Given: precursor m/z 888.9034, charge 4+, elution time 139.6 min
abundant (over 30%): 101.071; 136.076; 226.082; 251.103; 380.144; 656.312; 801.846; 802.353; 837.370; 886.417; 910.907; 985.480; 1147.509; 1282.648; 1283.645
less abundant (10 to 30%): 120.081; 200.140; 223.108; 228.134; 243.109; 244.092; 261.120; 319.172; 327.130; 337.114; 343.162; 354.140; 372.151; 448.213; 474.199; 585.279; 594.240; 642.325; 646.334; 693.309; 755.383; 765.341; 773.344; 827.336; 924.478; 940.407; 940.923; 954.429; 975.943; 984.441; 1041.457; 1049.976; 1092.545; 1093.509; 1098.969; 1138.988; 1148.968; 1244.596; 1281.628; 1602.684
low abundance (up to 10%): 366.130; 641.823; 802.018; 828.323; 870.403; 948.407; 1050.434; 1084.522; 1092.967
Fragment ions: 646.334 is y5+, 940.407 is y17++, 975.943 is y18++ +A, 802.353 is y22+++, 251.103 is b2+ +YS, 366.130 is b3+ +D, 594.240 is b5+ +VE, 693.309 is b6+ +V, 223.108 is a2+, 101.071 is Imm-Q, 120.081 is Imm-F, 136.076 is Imm-Y
First choice: YSDVEVPASVTGYSFASDGDSGTC(cam)SPLR(cit)HSFQK
Assignment confidence: 35%
Observed mass: 3551.584 Da

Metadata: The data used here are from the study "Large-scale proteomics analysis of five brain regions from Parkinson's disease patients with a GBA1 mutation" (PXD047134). The analysed material came from Homo sapiens. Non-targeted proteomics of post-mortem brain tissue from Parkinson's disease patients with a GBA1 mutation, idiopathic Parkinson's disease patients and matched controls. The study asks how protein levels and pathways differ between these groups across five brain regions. Conditions of this sample: material: brain tissue; clinical group: idiopathic Parkinson's disease. The digest was prepared with trypsin. Note that the data were acquired on Q Exactive HF with HCD fragmentation.